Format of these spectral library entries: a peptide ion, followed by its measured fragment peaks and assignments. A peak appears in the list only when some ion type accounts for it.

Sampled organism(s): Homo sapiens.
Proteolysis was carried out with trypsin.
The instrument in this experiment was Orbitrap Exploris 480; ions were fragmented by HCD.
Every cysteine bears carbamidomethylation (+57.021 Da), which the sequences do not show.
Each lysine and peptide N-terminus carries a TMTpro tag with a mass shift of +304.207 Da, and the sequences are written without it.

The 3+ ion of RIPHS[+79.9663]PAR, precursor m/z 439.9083
[110.071, 11%] <immonium H>
[112.087, 12%] <immonium R-NH3>
[158.093, 7%] <y1-NH3+>
[175.119, 50%] <y1+>
[207.124, 7%] <internal PH-CO>
[231.161, 26%] <b1++>
[235.119, 10%] <internal PH>
[275.149, 4%] <y5-H3PO4++>
[305.215, 5%] <intact tag>
[323.674, 10%] <y6-H3PO4++>
[325.198, 5%] <y3-H2O+>
[326.181, 8%] <y3-NH3+>
[336.231, 7%] <b3++>
[343.209, 52%] <y3+>
[404.759, 9%] <b4++>
[407.250, 100%] <precursor-H3PO4+++>
[412.231, 22%] <y4-H3PO4+>
[487.797, 9%] <b6-H3PO4++>
[523.312, 11%] <b7-H3PO4++>
[549.290, 15%] <y5-H3PO4+>
[557.372, 20%] <b2-NH3+>
[646.342, 44%] <y6-H3PO4+>
[759.426, 15%] <y7-H3PO4+>
Confidence in the match: firm, 99%

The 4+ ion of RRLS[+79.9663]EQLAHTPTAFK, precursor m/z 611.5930
[110.071, 100%] <immonium H>
[305.214, 28%] <intact tag>
[434.264, 13%] <y5++>
[451.320, 65%] <y1+>
[528.814, 7%] <b6-H3PO4++>
[577.803, 17%] <b6++>
[585.353, 16%] <b7-H3PO4++>
[598.389, 39%] <y2+>
[620.878, 26%] <b8-H3PO4++>
[634.346, 21%] <b7++>
[669.426, 35%] <y3+>
[669.864, 30%] <b8++>
[689.409, 11%] <b9-H3PO4++>
[770.475, 21%] <y4+>
[867.526, 26%] <y5+>
Confidence in the match: firm, 99%

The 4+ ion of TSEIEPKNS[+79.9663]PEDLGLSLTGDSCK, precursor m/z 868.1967
[201.124, 11%] <internal LS>
[258.145, 8%] <internal GLS>
[305.214, 25%] <intact tag>
[406.263, 9%] <b1+>
[451.320, 100%] <y1+>
[611.350, 38%] <y2+>
[622.336, 37%] <b3+>
[697.415, 21%] <b7++>
[697.914, 24%] <b7++ isotope>
[698.380, 34%] <y3+>
[735.416, 44%] <b4+>
[754.434, 21%] <b8++>
[788.946, 36%] <b9-H3PO4++>
[789.448, 47%] <b9-H3PO4++ isotope>
[813.409, 20%] <y4+>
[864.463, 79%] <b5+>
[870.431, 49%] <y5+>
[959.509, 11%] <b12-H3PO4++>
[960.009, 20%] <b12-H3PO4++ isotope>
[971.478, 33%] <y6+>
[1008.493, 13%] <b12++>
[1008.998, 20%] <b12++ isotope>
[1093.549, 9%] <b14++>
Confidence in the match: firm, 99%

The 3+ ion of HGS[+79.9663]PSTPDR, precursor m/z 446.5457
[110.071, 30%] <immonium H>
[112.087, 18%] <immonium R-NH3>
[175.119, 100%] <y1+>
[221.641, 28%] <b1++>
[250.151, 23%] <b2++>
[284.662, 21%] <b3-H3PO4++>
[305.213, 21%] <intact tag>
[370.170, 18%] <y3-NH3+>
[387.197, 15%] <y3+>
[413.885, 14%] <precursor-H3PO4+++>
[414.278, 18%] <a1+>
[442.273, 28%] <b1+>
[488.246, 20%] <y4+>
[568.316, 17%] <b3-H3PO4+>
[575.278, 55%] <y5+>
[672.331, 40%] <y6+>
[798.372, 29%] <y8-H3PO4+>
Confidence in the match: firm, 99%

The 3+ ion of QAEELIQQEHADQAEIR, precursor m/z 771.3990
[110.071, 37%] <immonium H>
[175.119, 22%] <y1+>
[201.087, 5%] <internal AE>
[242.150, 5%] <internal IQ>
[288.203, 30%] <y2+>
[305.215, 14%] <intact tag>
[330.130, 5%] <internal AEE>
[433.273, 20%] <b1+>
[470.236, 9%] <y8++>
[488.284, 6%] <y4+>
[504.310, 17%] <b2+>
[599.318, 5%] <y5-NH3+>
[605.360, 5%] <a3+>
[616.341, 43%] <y5+>
[633.353, 28%] <b3+>
[654.306, 8%] <y11-NH3++>
[731.367, 21%] <y6+>
[734.401, 9%] <a4+>
[762.395, 100%] <b4+>
[802.405, 39%] <y7+>
[847.485, 9%] <a5+>
[875.480, 69%] <b5+>
[939.464, 41%] <y8+>
[988.565, 25%] <b6+>
[1050.499, 4%] <y9-H2O+>
[1068.507, 20%] <y9+>
[1116.629, 7%] <b7+>
[1178.558, 4%] <y10-H2O+>
[1179.540, 9%] <y10-NH3+>
[1196.565, 18%] <y10+>
[1306.615, 4%] <y11-H2O+>
[1307.604, 14%] <y11-NH3+>
[1324.627, 16%] <y11+>
[1373.730, 4%] <b9+>
[1437.709, 8%] <y12+>
[1438.710, 9%] <y12+ isotope>
Confidence in the match: firm, 99%